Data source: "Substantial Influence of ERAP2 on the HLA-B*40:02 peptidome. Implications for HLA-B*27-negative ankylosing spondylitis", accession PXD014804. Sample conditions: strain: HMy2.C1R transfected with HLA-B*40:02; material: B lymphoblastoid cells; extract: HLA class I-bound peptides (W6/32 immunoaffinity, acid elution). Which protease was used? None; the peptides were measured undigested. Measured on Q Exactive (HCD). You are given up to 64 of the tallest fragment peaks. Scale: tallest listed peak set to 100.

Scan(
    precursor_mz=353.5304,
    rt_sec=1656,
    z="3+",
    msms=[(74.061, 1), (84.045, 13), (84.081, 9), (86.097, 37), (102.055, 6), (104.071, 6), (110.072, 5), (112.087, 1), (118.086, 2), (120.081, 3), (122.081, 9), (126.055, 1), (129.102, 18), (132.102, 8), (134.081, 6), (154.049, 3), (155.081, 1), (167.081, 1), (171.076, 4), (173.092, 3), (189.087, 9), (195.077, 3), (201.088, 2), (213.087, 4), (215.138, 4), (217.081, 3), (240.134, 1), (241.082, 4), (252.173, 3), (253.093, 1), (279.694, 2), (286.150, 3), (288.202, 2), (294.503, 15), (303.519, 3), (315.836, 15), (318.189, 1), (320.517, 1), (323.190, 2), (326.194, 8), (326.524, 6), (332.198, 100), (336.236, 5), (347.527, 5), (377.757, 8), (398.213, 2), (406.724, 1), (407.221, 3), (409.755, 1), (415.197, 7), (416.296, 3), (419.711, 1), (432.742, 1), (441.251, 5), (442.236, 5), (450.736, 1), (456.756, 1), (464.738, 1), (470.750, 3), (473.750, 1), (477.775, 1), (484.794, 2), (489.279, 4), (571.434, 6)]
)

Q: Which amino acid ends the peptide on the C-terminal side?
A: Leucine or isoleucine, written L/I.

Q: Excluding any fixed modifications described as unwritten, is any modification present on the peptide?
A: Yes. Present: cyclisation to pyroglutamate on the N-terminus and oxidation on M3.

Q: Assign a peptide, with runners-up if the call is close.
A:
- (pyro)-QEM(ox)RVKRL - 0.99

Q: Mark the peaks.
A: y1 132.102 | y2 288.202 | y3 416.296 | y5(2+) 336.236 | y6(2+) 409.755 | b2 241.082 | y6-CH4SO(2+) 377.757 | a1 84.045 | a2 213.087 | p-CH4SO(3+) 332.198 | p-H2O(3+) 347.527 | imm(K-NH3) 84.081 | imm(L/I) 86.097 | imm(E) 102.055 | imm(R-NH3) 112.087

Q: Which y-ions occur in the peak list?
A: y1, y2, y3, y5 and y6.

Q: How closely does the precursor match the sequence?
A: m/z calculated: 353.5307. Resulting error: -0.8 ppm.

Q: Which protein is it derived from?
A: Mitotic spindle assembly checkpoint protein MAD1 (MAD1L1, Q9Y6D9), residues 176 to 183.

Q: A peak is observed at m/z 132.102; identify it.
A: Ion: y1. m/z: 132.102. Corresponds to the last residue (L), charge 1+.